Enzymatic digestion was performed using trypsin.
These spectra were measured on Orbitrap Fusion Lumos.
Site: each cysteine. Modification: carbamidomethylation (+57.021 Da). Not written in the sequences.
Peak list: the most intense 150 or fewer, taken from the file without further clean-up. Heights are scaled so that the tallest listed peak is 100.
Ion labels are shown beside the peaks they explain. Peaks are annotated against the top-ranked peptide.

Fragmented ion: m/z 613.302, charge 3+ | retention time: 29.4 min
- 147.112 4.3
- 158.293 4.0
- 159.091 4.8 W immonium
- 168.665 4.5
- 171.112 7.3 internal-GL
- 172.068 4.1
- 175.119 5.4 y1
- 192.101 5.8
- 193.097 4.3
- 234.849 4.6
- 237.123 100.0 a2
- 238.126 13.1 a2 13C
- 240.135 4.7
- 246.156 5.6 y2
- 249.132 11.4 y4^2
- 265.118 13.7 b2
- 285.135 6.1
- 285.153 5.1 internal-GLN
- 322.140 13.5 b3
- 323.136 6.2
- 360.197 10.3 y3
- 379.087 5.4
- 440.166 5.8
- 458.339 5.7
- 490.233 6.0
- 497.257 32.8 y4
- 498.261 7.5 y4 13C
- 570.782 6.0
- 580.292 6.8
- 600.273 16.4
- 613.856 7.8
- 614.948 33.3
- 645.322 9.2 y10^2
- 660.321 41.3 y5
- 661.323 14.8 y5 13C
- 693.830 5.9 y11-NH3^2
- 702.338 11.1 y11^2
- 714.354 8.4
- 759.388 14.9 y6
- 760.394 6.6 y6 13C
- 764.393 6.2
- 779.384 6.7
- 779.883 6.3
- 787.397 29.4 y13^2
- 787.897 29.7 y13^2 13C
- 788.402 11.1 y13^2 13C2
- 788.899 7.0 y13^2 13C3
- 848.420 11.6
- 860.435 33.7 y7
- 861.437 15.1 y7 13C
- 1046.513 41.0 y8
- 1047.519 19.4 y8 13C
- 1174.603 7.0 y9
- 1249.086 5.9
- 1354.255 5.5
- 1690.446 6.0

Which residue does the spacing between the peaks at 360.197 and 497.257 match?
The interval measures 137.060 and matches histidine (H), residue mass 137.059.

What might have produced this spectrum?
TYGLNDKWTVYHNAR [almost certain]

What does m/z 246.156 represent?
m/z 246.156 corresponds to y2, i.e. the last 2 residues (AR), charge 1+.

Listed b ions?
b2 and b3.

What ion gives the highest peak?
m/z 237.123 is identified as a2, representing the first 2 residues (TY), charge 1+, minus CO.

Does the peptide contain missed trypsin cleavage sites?
1 skipped, after K7.